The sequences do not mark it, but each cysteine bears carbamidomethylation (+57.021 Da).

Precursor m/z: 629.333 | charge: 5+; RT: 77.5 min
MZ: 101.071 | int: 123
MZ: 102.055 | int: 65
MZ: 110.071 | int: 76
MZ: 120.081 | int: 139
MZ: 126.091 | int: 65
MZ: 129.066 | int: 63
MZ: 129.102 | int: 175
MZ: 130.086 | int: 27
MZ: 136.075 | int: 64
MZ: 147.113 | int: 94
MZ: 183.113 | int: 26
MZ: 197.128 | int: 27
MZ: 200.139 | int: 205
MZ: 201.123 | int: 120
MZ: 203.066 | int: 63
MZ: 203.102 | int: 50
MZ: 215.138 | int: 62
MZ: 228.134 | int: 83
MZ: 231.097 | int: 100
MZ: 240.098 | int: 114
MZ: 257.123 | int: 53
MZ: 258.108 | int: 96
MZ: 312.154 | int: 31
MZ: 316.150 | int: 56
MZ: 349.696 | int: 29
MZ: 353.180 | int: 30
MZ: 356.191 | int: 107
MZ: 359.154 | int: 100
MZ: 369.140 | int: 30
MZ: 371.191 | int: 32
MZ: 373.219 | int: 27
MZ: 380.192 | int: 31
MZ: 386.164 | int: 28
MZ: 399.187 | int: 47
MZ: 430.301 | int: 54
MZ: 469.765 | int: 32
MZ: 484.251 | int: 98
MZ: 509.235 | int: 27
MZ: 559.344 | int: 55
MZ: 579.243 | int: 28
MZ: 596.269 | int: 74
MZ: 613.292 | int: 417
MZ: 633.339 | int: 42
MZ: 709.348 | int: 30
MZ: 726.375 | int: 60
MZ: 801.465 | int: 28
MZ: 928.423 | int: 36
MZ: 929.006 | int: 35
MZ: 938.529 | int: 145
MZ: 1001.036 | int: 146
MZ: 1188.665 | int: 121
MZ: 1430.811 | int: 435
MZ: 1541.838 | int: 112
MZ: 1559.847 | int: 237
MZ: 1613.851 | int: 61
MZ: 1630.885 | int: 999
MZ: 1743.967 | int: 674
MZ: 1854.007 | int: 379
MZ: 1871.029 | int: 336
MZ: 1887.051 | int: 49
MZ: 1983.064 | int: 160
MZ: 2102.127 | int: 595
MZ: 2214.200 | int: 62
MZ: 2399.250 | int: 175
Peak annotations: 147.113: y1, 430.301: y3, 559.344: y4, 801.465: y6, 938.529: y7, 469.765: y7^2+, 1188.665: y9, 1430.811: y12, 1559.847: y13, 1630.885: y14, 1743.967: y15, 1001.036: y17^2+, 2102.127: y18, 228.134: b2, 356.191: b3, 484.251: b4, 613.292: b5, 726.375: b6, 928.423: b8, 129.102: y1-H2O, 130.086: y1-NH3, 1541.838: y13-H2O, 1613.851: y14-NH3, 1854.007: y16-H2O, 1983.064: y17-H2O, 2399.250: y21-H2O, 596.269: b5-NH3, 709.348: b6-NH3, 200.139: a2, 183.113: internal-IS-H2O, 197.128: internal-LT-H2O, 201.123: internal-IS, 203.066: internal-SD, 203.102: internal-TE-CO, 215.138: internal-LT, 231.097: internal-TE, 240.098: internal-QE-H2O, 257.123: internal-QQ, 258.108: internal-QE, 316.150: internal-ISD, 353.180: internal-QEI-H2O, 359.154: internal-TEQ, 371.191: internal-QEI, 380.192: internal-IHE, 386.164: internal-QQE, 509.235: internal-HELE, 101.071: imm Q, 102.055: imm E, 110.071: imm H, 126.091: imm K(ac)-NH3
Candidates, best first:
1) NLQQEISDLTEQIAEGGKHIHELEK(ac)IK - 99%
PTMs: acetylation on K25
Elemental formula: C136H224N38O47
Intensity explained: 88%
Backbone bonds with an ion: 18 of 26
Residues the ladder does not order: N1-L2, S7-D8, E11-Q12, G16-K18, H19-I20, E22-L23, K25-I26

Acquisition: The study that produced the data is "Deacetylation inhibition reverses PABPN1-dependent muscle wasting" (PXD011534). Sample organism: Mus musculus. Sample details: genotype: PABPN1 knockdown (shRNA); extract: acetyl-lysine peptide enrichment. The proteins underwent trypsin digestion. The experiment used Q Exactive as its mass spectrometer.